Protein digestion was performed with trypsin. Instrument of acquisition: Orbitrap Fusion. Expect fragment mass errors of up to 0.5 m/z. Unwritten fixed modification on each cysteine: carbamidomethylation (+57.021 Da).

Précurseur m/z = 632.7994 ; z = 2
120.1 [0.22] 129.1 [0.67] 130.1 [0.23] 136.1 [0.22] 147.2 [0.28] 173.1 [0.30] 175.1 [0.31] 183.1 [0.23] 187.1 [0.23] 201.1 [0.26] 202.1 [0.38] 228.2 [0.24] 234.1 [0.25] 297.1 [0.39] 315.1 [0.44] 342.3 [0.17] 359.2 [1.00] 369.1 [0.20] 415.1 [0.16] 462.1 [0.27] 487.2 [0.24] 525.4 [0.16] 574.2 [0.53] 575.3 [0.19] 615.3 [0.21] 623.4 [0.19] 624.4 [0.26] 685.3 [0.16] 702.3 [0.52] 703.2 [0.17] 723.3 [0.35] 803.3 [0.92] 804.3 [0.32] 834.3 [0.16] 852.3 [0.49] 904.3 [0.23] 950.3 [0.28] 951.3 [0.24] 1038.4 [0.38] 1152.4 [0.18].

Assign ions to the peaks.
  175.1 y1 +R
  359.2 y3 +PS
  487.2 y4 +Q
  574.2 y5 +S
  702.3 y6 +Q
  803.3 y7 +T
  950.3 y8 +F
  201.1 b2 +(ac)-AS
  315.1 b3 +N
  462.1 b4 +F
  685.3 y6-NH3
  183.1 b2-H2O
  297.1 b3-H2O
  173.1 a2
  120.1 immonium F
  575.3 y5 M+1
  703.2 y6 M+1
  804.3 y7 M+1

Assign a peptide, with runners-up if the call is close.
(ac)-ASNFTQSQPSR
Confidence: 99%

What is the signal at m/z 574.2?
What appears at m/z 574.2 is y5, namely the last 5 residues (SQPSR), charge 1+.

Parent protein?
CG15717-PA (CG15717, B4F5F3, Drosophila melanogaster), residues 2 to 12; number of other genes with the same peptide: 1.

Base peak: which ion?
What appears at m/z 359.2 is y3, namely the last 3 residues (PSR), charge 1+.